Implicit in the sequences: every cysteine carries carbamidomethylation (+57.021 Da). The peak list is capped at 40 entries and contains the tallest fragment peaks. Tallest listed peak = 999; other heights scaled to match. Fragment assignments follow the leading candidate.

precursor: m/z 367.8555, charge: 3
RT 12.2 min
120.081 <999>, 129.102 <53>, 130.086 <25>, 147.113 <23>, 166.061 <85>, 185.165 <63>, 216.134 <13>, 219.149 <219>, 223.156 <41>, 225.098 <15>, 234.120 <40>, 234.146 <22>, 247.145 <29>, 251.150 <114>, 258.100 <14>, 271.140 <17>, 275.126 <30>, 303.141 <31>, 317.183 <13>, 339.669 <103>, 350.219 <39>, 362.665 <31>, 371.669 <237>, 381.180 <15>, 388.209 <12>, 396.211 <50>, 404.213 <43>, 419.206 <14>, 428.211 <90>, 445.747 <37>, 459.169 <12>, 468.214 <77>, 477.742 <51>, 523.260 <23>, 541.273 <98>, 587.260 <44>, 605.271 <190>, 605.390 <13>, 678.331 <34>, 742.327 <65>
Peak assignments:
* 147.11 = y1 +K
* 234.15 = y2 +S
* 381.18 = y3 +M(+15.99)
* 468.21 = y4 +S
* 605.27 = y5 +H
* 303.14 = y5²⁺
* 742.33 = y6 +H
* 371.67 = y6²⁺
* 428.21 = y7²⁺ +I
* 477.74 = y8²⁺ +V
* 247.15 = b2 +FV
* 129.10 = y1-H2O
* 130.09 = y1-NH3
* 216.13 = y2-H2O
* 317.18 = y3-CH4SO
* 404.21 = y4-CH4SO
* 541.27 = y5-CH4SO
* 587.26 = y5-H2O
* 271.14 = y5-CH4SO²⁺
* 678.33 = y6-CH4SO
* 339.67 = y6-CH4SO²⁺
* 362.67 = y6-H2O²⁺
* 396.21 = y7-CH4SO²⁺
* 419.21 = y7-H2O²⁺
* 445.75 = y8-CH4SO²⁺
* 219.15 = a2
* 223.16 = internal IH-CO
* 225.10 = internal HS
* 251.15 = internal IH
* 275.13 = internal HH
* 350.22 = internal VIH
* 388.21 = internal IHH
* 459.17 = internal HSM(+15.99)S
* 120.08 = imm(F)
Possible peptides:
#1 FVIHHSM(+15.99)SK	99%
Monoisotopic mass: 1100.5437 Da | Mass error: +0.9 ppm | Bond coverage: 8 of 8 | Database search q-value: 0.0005 | Organism: Homo sapiens | Precursor neutral mass: 1100.545 Da

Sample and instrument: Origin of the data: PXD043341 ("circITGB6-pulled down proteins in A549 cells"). Taxonomy: Homo sapiens. Sample details: strain: A549; material: cell lysate pull-down eluate. Protease used: trypsin. Fragmentation by HCD; spectra measured on Q Exactive.